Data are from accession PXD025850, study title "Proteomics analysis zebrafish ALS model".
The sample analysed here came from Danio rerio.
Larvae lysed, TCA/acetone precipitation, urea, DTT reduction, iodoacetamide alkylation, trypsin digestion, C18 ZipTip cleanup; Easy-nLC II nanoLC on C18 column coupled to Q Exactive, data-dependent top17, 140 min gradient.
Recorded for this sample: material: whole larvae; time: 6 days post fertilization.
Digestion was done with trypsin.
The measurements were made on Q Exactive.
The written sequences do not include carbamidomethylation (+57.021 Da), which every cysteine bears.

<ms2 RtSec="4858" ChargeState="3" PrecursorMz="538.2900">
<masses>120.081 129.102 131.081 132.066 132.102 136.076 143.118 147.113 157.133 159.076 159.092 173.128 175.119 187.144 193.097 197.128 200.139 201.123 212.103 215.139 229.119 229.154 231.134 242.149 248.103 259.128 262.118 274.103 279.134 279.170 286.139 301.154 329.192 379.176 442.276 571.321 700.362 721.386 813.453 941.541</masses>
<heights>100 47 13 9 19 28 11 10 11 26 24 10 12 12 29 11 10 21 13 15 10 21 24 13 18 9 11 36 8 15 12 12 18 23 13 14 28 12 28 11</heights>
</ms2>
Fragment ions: {"y_1 +R": 175.119, "y_3 +PG": 329.192, "y_4 +L": 442.276, "y_5 +E": 571.321, "y_6 +E": 700.362, "y_7 +I": 813.453, "y_8 +K": 941.541, "b_2 +TG": 159.076, "b_3 +D": 274.103, "a_2": 131.081, "internal GDL": 286.139}
Match: TGDLGDIKIEELPGR, 0.99
Elemental formula: C69H117N19O25
Calculated mass: 1611.8468 Da
Precursor mass error: +0.8 ppm
Cleavages seen: 9 of 14
Taxon: Danio rerio
Residues whose order the peaks leave open: T1-G2, L4-I7, P13-G14